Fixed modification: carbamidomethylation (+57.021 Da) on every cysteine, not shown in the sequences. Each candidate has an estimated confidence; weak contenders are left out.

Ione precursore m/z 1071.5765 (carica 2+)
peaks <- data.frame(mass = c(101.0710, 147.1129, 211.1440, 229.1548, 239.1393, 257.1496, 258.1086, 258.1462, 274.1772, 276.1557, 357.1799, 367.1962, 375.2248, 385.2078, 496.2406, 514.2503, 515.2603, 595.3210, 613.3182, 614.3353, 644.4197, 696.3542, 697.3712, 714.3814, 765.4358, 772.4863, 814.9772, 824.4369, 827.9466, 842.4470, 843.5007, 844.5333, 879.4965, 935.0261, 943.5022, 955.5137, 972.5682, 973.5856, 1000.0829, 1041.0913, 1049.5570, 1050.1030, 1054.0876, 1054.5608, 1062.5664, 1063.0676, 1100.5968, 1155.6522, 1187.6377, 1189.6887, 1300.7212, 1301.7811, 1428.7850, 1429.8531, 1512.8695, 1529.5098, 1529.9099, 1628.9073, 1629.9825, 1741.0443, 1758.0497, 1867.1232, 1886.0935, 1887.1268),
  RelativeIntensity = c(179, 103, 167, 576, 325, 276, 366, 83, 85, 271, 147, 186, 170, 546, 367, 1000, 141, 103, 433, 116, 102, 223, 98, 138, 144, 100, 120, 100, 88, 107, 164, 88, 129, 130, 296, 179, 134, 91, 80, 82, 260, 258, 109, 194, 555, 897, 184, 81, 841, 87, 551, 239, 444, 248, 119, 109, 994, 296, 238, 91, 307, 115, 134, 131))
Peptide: [Acetyl]-TLQEVTQLSQEAQRIVEK (confidence 0.99)
Modified residues: acetylation on the N-terminus
Chemical formula: C91H156N26O33
Monoisotopic mass: 2141.1328 Da
Matched intensity: 61%
Bond coverage: 12 of 17
Protein: Trifunctional enzyme subunit alpha, mitochondrial (HADHA, P40939)
Location: 112-129
Protein's organism: Homo sapiens
Precursor neutral mass: 2141.138 Da
Residues the ladder does not order: T1-L2, Q10-E11, A12-I15
Fragment assignments:
101.07	immonium Q
147.11	y1
229.15	a2
239.14	b2-H2O
257.15	b2
258.11	int QE
258.15	y2-H2O
276.16	y2
357.18	int QEV
367.20	b3-H2O
375.22	y3
385.21	b3
496.24	b4-H2O
514.25	b4
613.32	b5
696.35	b6-H2O
843.50	y7
943.50	y16++
955.51	b8
1062.57	parent-H2O++
1063.07	parent-NH3++
1100.60	y9
1187.64	y10
1300.72	y11
1428.79	y12
1628.91	y14

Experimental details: Derived from Homo sapiens. Digestion of the proteins employed trypsin. The data were collected using HCD fragmentation.